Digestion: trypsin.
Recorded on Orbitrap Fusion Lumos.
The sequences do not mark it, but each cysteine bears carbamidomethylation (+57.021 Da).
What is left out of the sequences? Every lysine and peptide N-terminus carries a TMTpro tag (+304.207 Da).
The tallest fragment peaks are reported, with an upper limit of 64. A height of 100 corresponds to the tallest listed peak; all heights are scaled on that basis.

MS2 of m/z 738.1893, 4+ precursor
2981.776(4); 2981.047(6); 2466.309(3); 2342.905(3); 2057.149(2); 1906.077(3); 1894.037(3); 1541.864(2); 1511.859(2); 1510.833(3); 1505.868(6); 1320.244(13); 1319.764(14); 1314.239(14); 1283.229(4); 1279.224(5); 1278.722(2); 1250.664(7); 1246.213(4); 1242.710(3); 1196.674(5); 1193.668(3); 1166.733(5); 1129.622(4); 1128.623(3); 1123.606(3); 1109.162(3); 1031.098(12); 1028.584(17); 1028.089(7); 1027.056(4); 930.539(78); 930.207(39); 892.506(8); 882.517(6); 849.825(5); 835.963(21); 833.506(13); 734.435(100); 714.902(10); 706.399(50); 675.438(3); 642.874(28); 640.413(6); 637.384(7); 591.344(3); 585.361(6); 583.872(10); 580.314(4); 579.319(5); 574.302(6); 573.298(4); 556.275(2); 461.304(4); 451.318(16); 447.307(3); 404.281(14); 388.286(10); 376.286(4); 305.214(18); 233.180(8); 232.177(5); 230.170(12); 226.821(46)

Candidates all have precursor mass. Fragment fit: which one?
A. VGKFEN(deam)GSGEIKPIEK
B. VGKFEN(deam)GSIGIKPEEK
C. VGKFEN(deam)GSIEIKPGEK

VGKFEN(deam)GSIEIKPGEK (C).

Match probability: 99%
Annotation: 305.214 (tag ion); 376.286 (a(1)); 404.281 (b(1)); 447.307 (b(3)²⁺); 451.318 (y(1)); 461.304 (b(2)); 583.872 (y(5)²⁺); 585.361 (b(5)²⁺); 637.384 (y(3)); 640.413 (y(6)²⁺); 642.874 (b(6)²⁺); 675.438 (int EIK); 714.902 (b(8)²⁺); 734.435 (y(4)); 833.506 (y(10)²⁺); 835.963 (b(10)²⁺); 892.506 (b(11)²⁺); 1166.733 (y(5)); 1541.864 (b(9)); 2057.149 (y(13))